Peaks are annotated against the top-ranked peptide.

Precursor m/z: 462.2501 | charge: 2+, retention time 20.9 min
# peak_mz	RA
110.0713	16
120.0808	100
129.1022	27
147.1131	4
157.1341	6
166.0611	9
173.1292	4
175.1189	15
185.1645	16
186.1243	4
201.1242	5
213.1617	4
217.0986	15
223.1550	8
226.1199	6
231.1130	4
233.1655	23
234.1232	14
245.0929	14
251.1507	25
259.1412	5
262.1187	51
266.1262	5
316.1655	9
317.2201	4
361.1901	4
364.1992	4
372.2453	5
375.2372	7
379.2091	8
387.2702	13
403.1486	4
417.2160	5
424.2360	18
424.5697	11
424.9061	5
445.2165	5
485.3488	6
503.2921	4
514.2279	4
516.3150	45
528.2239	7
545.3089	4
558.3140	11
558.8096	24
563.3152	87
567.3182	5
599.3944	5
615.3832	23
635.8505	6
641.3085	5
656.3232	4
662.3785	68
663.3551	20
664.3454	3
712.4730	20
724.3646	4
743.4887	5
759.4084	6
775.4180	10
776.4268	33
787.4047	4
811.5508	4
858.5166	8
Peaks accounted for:
mz,ion
120.0808,F immonium
563.3152,y5
662.3785,y6
262.1187,b2
776.4268,y7
175.1189,y1
245.0929,b2-NH3
234.1232,a2
375.2372,y3
259.1412,y2-NH3
201.1242,int(VT)
173.1292,int(VT-CO)
361.1901,b3
545.3089,y5-H2O
Peptide candidates:
- FNVTSVTR (confidence 99%)
Chemical formula: C40H66N12O13
Theoretical neutral mass: 922.4872 Da
Intensity explained: 45%
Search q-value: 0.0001
Protein match: DNA topoisomerase (ATP-hydrolyzing) (Celly_2984, F0RCR9)
Taxon: Cellulophaga lytica
Neutral mass: 922.486 Da
Residues whose order the peaks leave open: T4-S5, V6-T7
Probably mixed in: LHQFDKVELVR, 3+, precursor 461.93. Ions: b2 251.1507, b3 379.2091, y3 387.2702, y4 516.3150, y5 615.3832, b5 641.3085

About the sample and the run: The study covers Cellulophaga lytica and Pseudosulfitobacter pseudonitzschiae. Recorded for this sample: material: cells from agar colonies; medium: RMAR agar (1.2% agar). The proteins underwent trypsin digestion. Fragmentation was carried out by HCD, with Orbitrap Exploris 480 as the instrument.